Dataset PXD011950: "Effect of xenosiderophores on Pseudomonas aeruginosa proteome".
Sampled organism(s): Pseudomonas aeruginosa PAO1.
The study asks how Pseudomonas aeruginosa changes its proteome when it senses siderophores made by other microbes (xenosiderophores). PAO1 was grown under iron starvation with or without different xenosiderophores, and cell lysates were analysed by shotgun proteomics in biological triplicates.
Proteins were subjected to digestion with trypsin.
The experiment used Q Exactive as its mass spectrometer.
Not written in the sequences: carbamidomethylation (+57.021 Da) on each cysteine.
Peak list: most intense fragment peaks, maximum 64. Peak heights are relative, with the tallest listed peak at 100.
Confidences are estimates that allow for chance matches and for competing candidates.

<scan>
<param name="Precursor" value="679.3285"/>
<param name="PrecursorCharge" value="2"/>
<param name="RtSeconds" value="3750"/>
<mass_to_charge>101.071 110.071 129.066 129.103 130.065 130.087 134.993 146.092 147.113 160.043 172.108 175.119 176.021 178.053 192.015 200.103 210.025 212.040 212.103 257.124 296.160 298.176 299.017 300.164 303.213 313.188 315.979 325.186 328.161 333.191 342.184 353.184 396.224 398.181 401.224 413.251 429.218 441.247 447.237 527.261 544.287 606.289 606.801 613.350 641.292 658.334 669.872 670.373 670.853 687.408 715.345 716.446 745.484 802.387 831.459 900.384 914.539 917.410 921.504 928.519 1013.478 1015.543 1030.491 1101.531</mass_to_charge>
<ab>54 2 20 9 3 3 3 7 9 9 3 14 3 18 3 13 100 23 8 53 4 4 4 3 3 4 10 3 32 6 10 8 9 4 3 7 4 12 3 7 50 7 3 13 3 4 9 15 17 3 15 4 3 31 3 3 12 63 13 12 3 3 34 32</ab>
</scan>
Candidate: GAQALDSGNPNWK [0.99]
Elemental formula: C58H88N18O20 | Theoretical neutral mass: 1356.6422 Da | Mass error: +0.2 ppm | Matched intensity: 58% | Backbone bonds with an ion: 11 of 12 | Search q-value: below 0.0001 | Neutral mass: 1356.642 Da
Identified fragments: 917.410 (y8) | 101.071 (a2) | 257.124 (b3) | 544.287 (y4) | 1030.491 (y9) | 328.161 (b4) | 1101.531 (y10) | 802.387 (y7) | 129.066 (b2) | 715.345 (y6) | 200.103 (int AQ) | 441.247 (b5) | 147.113 (y1) | 129.103 (y1-H2O) | 212.103 (int NP) | 413.251 (a5) | 527.261 (y4-NH3) | 606.289 (y11-H2O++) | 333.191 (y2) | 398.181 (int PNW) | 313.188 (int QAL) | 658.334 (y5) | 641.292 (y5-NH3) | 300.164 (a4) | 172.108 (int AQ-CO) | 1013.478 (y9-NH3) | 130.087 (y1-NH3) | 900.384 (y8-NH3) | 447.237 (y3)